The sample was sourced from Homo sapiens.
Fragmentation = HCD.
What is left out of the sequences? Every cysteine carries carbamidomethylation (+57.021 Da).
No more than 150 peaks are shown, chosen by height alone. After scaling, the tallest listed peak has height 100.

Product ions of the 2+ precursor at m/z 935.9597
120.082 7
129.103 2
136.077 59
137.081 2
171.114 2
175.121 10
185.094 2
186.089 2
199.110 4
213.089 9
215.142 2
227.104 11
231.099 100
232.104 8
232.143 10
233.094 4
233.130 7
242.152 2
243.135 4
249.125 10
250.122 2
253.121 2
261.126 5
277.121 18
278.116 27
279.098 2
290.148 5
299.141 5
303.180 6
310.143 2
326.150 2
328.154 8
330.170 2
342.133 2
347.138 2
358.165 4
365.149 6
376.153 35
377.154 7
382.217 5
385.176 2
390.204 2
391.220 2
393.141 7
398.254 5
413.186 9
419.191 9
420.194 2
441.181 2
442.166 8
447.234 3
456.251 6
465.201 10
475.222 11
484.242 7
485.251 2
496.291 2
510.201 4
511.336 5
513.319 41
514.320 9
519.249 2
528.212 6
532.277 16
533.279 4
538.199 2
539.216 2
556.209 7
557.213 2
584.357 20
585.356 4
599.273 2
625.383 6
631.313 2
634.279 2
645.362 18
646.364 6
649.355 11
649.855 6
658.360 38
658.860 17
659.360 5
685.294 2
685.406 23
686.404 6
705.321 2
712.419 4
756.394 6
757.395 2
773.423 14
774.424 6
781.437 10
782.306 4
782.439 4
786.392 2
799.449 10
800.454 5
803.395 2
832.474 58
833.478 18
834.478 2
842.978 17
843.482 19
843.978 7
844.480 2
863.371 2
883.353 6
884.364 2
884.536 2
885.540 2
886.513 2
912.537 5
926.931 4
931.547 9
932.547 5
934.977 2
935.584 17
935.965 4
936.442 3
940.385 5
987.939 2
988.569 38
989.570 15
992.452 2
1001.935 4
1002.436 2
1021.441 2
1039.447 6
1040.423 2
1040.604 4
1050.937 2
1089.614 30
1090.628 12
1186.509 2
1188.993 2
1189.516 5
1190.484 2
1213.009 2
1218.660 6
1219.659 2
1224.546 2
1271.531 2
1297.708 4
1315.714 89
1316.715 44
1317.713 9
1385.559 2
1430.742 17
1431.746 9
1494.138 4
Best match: GGYYDPETGVFTAPLAGR
Confidence: confident
PTMs: none | Chemical formula: C85H123N21O27 | Error: +8.1 ppm | Explained intensity: 70% | Source protein: EMILIN-1 (EMILIN1, Q9Y6C2) | Observed mass: 1869.905 Da | Order taken from the database: G1-Y3, P14-L15
Fragment matches: y1 +R at 175.121, y2 +G at 232.143, y3 +A at 303.180, y5 +PL at 513.319, y6 +A at 584.357, y7 +T at 685.406, y8 +F at 832.474, y9 +V at 931.547, y10 +G at 988.569, y11 +T at 1089.614, y12 +E at 1218.660, y13 +P at 1315.714, y13(2+) at 658.360, y14 +D at 1430.742, b3 +GGY at 278.116, b4 +Y at 441.181, b5 +D at 556.209, b7 +PE at 782.306, b8 +T at 883.353, b9 +G at 940.385, b10 +V at 1039.447, b11 +F at 1186.509, y4-H2O at 398.254, y5-NH3 at 496.291, y13-H2O at 1297.708, y13-H2O(2+) at 649.355, b5-H2O at 538.199, b10-H2O at 1021.441, a3 at 250.122, a4 at 413.186, a5 at 528.212, precursor(2+) at 935.965, internal DP-CO at 185.094, internal PE-CO at 199.110, internal DP at 213.089, internal PE at 227.104, internal ET at 231.099, internal LAG at 242.152, internal FT at 249.125, internal YD at 279.098, internal PET-H2O at 310.143, internal PET at 328.154, internal DPE at 342.133, internal YDP at 376.153, internal PETG at 385.176, internal YYD at 442.166, internal PETGV at 484.242, internal YYDP at 539.216, internal PETGVF at 631.313, Imm-F at 120.082, Imm-Y at 136.077, Imm-Y 13C at 137.081, internal ET 13C at 232.104, internal YDP 13C at 377.154, y5 13C at 514.320, b5 13C at 557.213, y6 13C at 585.356, y13-H2O(2+) 13C at 649.855, y13(2+) 13C at 658.860, y13(2+) 13C2 at 659.360, y7 13C at 686.404, y8 13C at 833.478, y8 13C2 at 834.478, y9 13C at 932.547, y10 13C at 989.570, y12 13C at 1219.659, y13 13C at 1316.715, y13 13C2 at 1317.713, y14 13C at 1431.746